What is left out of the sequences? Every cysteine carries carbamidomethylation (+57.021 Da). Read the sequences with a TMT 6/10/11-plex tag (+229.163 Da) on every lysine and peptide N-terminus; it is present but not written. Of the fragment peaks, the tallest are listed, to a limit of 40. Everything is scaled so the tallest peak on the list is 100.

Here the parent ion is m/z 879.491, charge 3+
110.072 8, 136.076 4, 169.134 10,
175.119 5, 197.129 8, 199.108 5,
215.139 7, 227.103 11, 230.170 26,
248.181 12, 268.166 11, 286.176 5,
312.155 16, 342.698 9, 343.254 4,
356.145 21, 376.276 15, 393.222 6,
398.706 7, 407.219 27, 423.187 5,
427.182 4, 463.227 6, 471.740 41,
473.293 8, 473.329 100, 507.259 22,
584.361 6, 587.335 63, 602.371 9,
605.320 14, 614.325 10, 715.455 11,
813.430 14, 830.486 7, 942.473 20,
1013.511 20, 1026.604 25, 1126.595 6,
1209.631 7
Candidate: TAANPEEALTLAAQPVDLEPK
Conf.: 99%
Modifications: only the fixed ones
Theoretical neutral mass: 2635.4474 Da
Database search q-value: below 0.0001
Protein: Uncharacterized protein (Synpcc7942_1674, Q31ML5)
Residues: 15-35
Taxon: Synechococcus elongatus
Neutral mass: 2635.451 Da
Order not shown by the fragments: T1-A3, P5-E6, T10-Q14, P15-V16
Peak identities:
169.134 → PV-28 internal
197.129 → PV internal
199.108 → PE-28 internal
215.139 → LT internal
227.103 → PE internal
230.170 → whole tag
268.166 → ALT-18 internal
286.176 → ALT internal
312.155 → PVD internal
356.145 → PEE internal
376.276 → y1
427.182 → PEEA internal
473.293 → b3
473.329 → y2
584.361 → y3-18
587.335 → b4
602.371 → y3
715.455 → y4
813.430 → b6
830.486 → y5
942.473 → b7
1013.511 → b8
1026.604 → y7
1126.595 → b9
1209.631 → b10-18

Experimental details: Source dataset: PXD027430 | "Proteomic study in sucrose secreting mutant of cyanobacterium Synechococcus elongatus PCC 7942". In terms of species, the sample is from Synechococcus elongatus PCC 7942 = FACHB-805. Conditions of this sample: strain: PCC 7942. Digested with trypsin. Source instrument: Q Exactive HF.